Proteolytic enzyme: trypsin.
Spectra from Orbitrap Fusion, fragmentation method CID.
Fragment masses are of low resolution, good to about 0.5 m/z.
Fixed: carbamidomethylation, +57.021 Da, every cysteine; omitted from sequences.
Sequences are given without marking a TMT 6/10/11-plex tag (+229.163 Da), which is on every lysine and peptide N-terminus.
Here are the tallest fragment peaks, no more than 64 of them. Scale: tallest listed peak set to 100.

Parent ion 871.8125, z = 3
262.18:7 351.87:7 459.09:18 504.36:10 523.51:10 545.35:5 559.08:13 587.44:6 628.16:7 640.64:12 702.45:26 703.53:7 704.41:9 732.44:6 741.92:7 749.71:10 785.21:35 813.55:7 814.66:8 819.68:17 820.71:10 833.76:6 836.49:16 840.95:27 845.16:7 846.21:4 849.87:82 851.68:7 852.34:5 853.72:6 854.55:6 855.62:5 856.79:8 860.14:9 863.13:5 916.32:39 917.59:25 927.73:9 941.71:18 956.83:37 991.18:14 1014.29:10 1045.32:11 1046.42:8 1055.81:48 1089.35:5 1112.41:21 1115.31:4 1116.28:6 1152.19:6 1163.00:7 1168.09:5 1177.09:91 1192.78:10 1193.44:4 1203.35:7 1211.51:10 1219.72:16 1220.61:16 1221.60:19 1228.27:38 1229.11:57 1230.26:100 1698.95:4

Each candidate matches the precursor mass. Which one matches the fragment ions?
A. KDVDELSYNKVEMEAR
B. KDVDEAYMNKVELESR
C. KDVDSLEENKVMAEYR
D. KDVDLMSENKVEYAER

B fits best.

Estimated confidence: 99%
Interpreted peaks:
ion	m/z
y2 +SR	262.18
y4 +LE	504.36
y6 +VE	732.44
y7 +K	1089.35
y7++	545.35
y8 +N	1203.35
y10++ +YM	749.71
y11++ +A	785.21
y12++ +E	849.87
y14++ +VD	956.83
y15++ +D	1014.29
b1 +K	587.44
b2 +D	702.45
b2++	351.87
b4 +VD	916.32
b4++	459.09
b5 +E	1045.32
b6 +A	1116.28
b7++ +Y	640.64
b10++ +MNK	941.71
b11++ +V	991.18
b12++ +E	1055.81
b13++ +L	1112.41
b14++ +E	1177.09
b15++ +S	1220.61
y11+++ or b5++	523.51
b6++ or a1	559.08
b15-NH3++ or b15-H2O++	1211.51
b2 13C	703.53